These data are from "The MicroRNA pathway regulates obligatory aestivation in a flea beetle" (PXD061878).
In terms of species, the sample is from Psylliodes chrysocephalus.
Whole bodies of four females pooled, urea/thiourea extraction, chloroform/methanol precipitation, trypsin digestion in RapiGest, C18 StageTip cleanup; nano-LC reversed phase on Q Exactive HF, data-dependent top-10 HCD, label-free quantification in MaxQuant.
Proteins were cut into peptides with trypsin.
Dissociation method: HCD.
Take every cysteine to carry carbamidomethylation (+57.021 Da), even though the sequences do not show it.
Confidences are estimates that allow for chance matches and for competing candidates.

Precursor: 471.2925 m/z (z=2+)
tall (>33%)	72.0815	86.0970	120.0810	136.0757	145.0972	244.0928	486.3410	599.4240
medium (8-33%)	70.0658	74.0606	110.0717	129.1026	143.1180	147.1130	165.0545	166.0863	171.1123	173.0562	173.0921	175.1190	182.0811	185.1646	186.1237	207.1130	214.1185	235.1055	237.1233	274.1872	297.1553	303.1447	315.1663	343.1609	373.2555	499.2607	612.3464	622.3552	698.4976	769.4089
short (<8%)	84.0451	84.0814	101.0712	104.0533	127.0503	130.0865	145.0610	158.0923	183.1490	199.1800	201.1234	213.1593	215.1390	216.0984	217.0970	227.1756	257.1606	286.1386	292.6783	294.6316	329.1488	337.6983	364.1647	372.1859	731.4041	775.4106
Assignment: GDAVILVVR (firm, 99%)
PTMs: none | Elemental formula: C42H76N12O12 | Monoisotopic mass: 940.5706 Da | Error: -0.1 ppm | Backbone bonds with an ion: 7 of 8 | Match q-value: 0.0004 | Source protein: Small nuclear ribonucleoprotein Sm D2 (PSYICH_LOCUS6966, A0A9P0G849) | Position in protein: 102-110 | Species: Psylliodes chrysocephalus
Peak identities: y1 (175.12), y2 (274.19), y3 (373.26), y4 (486.34), y5 (599.42), y6 (698.50), b2 (173.06), b3 (244.09), b4 (343.16), y1-NH3 (158.09), y2-NH3 (257.16), a2 (145.06), a3 (216.10), a4 (315.17), DAV internal (286.14), imm. V (72.08), imm. L/I (86.10)